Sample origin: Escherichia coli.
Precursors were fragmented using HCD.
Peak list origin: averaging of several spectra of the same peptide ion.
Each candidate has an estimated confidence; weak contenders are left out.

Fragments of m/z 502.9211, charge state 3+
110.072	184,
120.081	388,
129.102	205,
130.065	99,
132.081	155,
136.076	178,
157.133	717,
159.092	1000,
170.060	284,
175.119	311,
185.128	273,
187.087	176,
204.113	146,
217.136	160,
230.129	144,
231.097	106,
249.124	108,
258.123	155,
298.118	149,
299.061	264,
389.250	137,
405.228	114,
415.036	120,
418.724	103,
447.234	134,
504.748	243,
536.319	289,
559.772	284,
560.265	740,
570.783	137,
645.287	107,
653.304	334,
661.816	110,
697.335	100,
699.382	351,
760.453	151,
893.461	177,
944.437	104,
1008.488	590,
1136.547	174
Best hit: LAWQN[+0.9840]GHYFTLR, 0.99
Modifications: deamidation on N5; Bonds covered: 10 of 11; Protein: Phosphotransferase RcsD (rcsD, P39838); Organism: Escherichia coli; Order not fixed by the main ion series: T10-L11
Annotation:
  159.092 W immonium
  560.265 y9-NH3^2
  157.133 a2
  1008.488 y8
  120.081 F immonium
  699.382 y5
  653.304 b6-H2O
  175.119 y1
  536.319 y4
  185.128 b2
  504.748 y8^2
  110.072 H immonium
  136.076 Y immonium
  893.461 y7
  1136.547 y9
  258.123 int AW
  230.129 int AW-CO
  389.250 y3
  447.234 y7^2
  661.816 y10^2
  249.124 int FT
  418.724 y6^2
  697.335 y11^2